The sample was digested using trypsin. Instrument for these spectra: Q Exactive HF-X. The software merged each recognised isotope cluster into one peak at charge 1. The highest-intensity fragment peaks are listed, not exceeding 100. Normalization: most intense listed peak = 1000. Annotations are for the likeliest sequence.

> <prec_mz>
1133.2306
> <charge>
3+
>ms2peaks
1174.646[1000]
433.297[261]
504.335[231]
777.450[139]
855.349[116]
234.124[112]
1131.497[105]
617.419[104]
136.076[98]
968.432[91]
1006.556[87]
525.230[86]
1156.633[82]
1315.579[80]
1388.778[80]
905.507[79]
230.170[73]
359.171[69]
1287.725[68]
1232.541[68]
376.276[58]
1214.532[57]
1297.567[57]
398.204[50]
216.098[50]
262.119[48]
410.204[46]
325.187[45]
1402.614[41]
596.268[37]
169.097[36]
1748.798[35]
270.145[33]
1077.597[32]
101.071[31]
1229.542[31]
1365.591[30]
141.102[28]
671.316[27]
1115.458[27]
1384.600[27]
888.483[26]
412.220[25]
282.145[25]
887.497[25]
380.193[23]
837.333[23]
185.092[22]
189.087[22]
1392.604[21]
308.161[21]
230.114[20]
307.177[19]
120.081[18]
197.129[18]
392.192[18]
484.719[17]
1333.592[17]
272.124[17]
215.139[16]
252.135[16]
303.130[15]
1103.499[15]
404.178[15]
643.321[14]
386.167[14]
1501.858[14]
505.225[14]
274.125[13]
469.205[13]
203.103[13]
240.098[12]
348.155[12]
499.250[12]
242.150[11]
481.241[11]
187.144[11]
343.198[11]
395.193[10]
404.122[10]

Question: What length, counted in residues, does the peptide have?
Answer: The peptide has 30 residues.

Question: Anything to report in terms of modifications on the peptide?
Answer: Yes - carbamidomethylation on C26 and a TMT 6/10/11-plex tag on K30.

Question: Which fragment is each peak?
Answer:
- y1 +K(tmt), 376.276
- y2 +G, 433.297
- y3 +A, 504.335
- y4 +L, 617.419
- y5 +C(cam), 777.450
- y6 +Q, 905.507
- y7 +T, 1006.556
- y8 +A, 1077.597
- y9 +P, 1174.646
- y10 +L, 1287.725
- y11 +T, 1388.778
- y12 +L, 1501.858
- b2 +NF, 262.119
- b3 +P, 359.171
- b6 +PSQ, 671.316
- b12, 1229.542
- b13 +Y, 1392.604
- y6-NH3, 888.483
- y9-H2O, 1156.633
- a2, 234.124
- a6, 643.321
- PA-CO internal, 141.102
- PA internal, 169.097
- PS internal, 185.092
- LT-CO internal, 187.144
- TS internal, 189.087
- LT-H2O internal, 197.129
- TT internal, 203.103
- LT internal, 215.139
- SQ internal, 216.098
- TQ internal, 230.114
- QL internal, 242.150
- PAT-H2O internal, 252.135
- PAT internal, 270.145
- PPS internal, 282.145
- SSQ internal, 303.130
- QLT-H2O internal, 325.187
- QLT internal, 343.198
- PATQ internal, 398.204
- TSSQ internal, 404.178
- PPSQ internal, 410.204
- PPSQD internal, 525.230
- PPSQDA internal, 596.268
- immonium Q, 101.071
- immonium F, 120.081
- immonium Y, 136.076
- tag ion, 230.170

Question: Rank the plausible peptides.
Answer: NFPPSQDASGDLYTTSSQLTLPATQC(cam)LAGK(tmt), 99%

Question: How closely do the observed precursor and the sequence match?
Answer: Using the theoretical m/z of 1133.2310, one obtains an error of -0.3 ppm.

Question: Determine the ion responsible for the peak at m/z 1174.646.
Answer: m/z 1174.646 corresponds to y9, i.e. the last 9 residues (PATQCLAGK), charge 1+.